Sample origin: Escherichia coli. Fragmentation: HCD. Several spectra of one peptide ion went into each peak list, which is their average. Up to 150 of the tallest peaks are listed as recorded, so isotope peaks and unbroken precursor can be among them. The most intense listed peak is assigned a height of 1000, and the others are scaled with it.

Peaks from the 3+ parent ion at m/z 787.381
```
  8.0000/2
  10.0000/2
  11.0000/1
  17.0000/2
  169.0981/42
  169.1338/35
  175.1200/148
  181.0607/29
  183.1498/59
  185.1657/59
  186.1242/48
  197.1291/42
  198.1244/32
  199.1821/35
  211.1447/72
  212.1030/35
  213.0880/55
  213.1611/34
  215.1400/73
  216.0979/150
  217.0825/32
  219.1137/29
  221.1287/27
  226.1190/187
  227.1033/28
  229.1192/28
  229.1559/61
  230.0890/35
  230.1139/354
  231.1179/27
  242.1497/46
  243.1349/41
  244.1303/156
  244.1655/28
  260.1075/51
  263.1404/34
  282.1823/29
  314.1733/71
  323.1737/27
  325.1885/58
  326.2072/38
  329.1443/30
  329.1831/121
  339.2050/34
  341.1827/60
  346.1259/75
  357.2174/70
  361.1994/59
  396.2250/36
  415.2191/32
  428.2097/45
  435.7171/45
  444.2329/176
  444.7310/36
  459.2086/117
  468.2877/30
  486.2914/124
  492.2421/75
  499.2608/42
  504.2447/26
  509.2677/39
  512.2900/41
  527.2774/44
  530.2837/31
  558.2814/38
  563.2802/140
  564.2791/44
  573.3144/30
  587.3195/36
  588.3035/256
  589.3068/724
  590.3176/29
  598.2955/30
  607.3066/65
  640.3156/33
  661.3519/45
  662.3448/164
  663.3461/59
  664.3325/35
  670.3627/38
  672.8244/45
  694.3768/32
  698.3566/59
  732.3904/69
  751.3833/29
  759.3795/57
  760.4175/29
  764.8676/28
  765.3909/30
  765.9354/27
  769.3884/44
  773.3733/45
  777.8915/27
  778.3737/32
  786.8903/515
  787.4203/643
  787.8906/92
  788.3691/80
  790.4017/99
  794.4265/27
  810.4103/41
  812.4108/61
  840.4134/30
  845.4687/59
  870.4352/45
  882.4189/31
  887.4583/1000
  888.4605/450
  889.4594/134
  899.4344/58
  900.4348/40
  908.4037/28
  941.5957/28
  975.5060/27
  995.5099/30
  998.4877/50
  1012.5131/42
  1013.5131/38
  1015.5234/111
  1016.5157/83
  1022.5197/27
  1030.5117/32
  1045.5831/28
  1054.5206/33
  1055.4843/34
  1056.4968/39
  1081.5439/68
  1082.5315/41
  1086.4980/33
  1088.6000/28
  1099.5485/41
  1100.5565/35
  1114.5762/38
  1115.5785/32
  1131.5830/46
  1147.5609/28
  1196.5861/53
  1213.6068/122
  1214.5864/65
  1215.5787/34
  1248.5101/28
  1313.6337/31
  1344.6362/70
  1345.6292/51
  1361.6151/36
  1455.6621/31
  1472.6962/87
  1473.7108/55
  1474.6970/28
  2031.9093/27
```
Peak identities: y1 175.12; y2 361.20; y3 492.24; y4 563.28; y5 662.34; y6 790.40; y7 887.46; y7++ 444.23; y9 1147.56; b3 242.15; b7 698.36; b8 812.41; b9 899.43; b10 1012.51; b11 1099.55; b12 1213.61; b12++ 607.31; b13 1344.64; b13++ 672.82; y6-NH3 773.37; y7-NH3 870.44; y7-NH3++ 435.72; b9-NH3 882.42; b10-NH3 995.51; b11-H2O 1081.54; b11-NH3 1082.53; b12-NH3 1196.59; b12-H2O++ 598.30; b14-H2O 1455.66; a7 670.36; internal-PQV 325.19; internal-PQVA 396.23; y7++ 13C 444.73; y4 13C 564.28; y5 13C 663.35; y7 13C 888.46; y7 13C2 889.46; b9 13C 900.43; b10 13C 1013.51; b11 13C 1100.56; b13 13C 1345.63
Rank 1: AGLGYVHNSLSNMQ[Deamidated]PQVAMWR - highly likely, 95%
Monoisotopic mass: 2359.1202 Da
Bonds covered: 15 of 20
From protein: Outer membrane protein assembly factor BamA (bamA, P0A940)
Position in protein: 527-547
Protein's organism: Escherichia coli